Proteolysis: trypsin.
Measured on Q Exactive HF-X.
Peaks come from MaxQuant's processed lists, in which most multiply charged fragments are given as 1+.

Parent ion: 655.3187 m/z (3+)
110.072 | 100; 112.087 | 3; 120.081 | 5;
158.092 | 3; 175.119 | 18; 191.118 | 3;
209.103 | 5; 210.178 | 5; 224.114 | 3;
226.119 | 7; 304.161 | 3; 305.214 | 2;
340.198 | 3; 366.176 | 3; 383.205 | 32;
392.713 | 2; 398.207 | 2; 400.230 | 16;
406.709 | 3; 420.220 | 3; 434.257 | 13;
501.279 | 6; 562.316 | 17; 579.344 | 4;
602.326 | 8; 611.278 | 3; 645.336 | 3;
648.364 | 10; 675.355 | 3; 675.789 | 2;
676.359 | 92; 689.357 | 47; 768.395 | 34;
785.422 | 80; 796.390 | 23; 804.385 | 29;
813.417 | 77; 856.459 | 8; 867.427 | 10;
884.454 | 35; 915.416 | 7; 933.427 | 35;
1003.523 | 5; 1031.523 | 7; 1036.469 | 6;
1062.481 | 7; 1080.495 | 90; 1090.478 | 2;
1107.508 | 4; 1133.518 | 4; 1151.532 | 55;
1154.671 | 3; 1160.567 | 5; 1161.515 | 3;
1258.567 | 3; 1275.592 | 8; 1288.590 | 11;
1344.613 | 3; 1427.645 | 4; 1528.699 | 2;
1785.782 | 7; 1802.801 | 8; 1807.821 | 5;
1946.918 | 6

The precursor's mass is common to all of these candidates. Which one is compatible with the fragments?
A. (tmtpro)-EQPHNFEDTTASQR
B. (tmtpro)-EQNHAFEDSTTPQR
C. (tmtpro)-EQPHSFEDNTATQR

Which one? B, (tmtpro)-EQNHAFEDSTTPQR. Matched b and y ions per candidate: 3 for A, 18 for B and 3 for C.

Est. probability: 99%
Identified fragments: 110.072 = imm. H; 112.087 = imm. R-NH3; 120.081 = imm. F; 158.092 = y1-NH3; 175.119 = y1; 209.103 = internal-HA; 226.119 = internal-PQ; 305.214 = tag ion; 383.205 = y3-NH3; 398.207 = b4-H2O++; 400.230 = y3; 434.257 = b1; 501.279 = y4; 562.316 = b2; 602.326 = y5; 648.364 = a3; 676.359 = b3; 689.357 = y6; 785.422 = a4; 796.390 = b4-NH3; 804.385 = y7; 813.417 = b4; 856.459 = a5; 867.427 = b5-NH3; 884.454 = b5; 915.416 = y8-H2O; 933.427 = y8; 1003.523 = a6; 1031.523 = b6; 1062.481 = y9-H2O; 1080.495 = y9; 1133.518 = y10-H2O; 1151.532 = y10; 1160.567 = b7; 1258.567 = b8-NH3; 1275.592 = b8; 1288.590 = y11; 1344.613 = b9-H2O